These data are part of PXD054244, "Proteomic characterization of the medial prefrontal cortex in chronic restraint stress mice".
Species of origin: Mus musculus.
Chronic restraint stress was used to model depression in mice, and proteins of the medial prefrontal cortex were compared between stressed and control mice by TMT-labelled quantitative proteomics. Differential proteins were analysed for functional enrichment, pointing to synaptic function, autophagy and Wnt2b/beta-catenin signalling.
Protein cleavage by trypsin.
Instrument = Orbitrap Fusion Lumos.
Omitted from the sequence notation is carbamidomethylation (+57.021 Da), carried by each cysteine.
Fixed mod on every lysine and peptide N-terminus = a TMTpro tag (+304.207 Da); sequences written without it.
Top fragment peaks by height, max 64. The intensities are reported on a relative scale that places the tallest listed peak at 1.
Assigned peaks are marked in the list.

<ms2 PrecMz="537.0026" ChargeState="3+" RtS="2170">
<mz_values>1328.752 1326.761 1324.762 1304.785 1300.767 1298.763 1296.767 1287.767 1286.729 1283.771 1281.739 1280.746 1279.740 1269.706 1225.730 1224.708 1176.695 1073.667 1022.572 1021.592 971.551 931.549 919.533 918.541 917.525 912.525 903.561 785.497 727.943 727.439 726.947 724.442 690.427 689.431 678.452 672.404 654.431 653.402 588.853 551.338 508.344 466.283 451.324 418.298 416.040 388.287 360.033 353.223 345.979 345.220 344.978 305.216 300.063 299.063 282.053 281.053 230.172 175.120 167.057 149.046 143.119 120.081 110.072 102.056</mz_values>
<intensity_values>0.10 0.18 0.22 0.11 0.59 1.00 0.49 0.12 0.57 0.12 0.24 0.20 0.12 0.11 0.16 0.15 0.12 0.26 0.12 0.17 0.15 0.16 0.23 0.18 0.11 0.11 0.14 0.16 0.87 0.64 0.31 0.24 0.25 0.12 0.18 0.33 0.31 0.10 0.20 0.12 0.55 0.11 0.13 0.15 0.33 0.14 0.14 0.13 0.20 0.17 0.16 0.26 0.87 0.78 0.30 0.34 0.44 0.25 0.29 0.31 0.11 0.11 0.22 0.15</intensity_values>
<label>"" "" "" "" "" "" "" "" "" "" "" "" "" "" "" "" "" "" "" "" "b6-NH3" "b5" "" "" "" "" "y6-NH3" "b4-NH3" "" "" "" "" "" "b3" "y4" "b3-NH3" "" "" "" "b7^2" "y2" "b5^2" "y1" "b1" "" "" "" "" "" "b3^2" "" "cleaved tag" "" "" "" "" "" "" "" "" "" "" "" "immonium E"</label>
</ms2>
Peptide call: LRDLEGIGK, probability 90%
Mods: only the fixed ones | Molecular formula: C59[13C]14H127N15[15N]4O20 | Precursor error: +0.2 ppm | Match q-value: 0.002